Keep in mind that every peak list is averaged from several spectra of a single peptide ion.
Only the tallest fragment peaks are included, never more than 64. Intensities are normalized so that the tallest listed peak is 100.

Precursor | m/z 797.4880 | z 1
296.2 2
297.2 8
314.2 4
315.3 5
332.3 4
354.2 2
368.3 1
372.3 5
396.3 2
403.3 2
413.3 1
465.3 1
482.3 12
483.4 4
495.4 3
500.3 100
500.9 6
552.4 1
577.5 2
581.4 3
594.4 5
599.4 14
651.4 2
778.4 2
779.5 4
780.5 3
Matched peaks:
403.3  y4
500.3  y5 +P
599.4  y6 +V
482.3  y5-H2O
779.5  parent-H2O
483.4  y5-H2O 13C
Rank 1: VVVPAQGK, 0.99
Mods: none
Theoretical neutral mass: 796.4807 Da
Cleavages seen: 3 of 7
Taxon: Escherichia coli
Order not shown by the fragments: A5-K8

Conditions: Biological source: Escherichia coli. Fragmentation method: CID. Fragment tolerance: 0.5 m/z.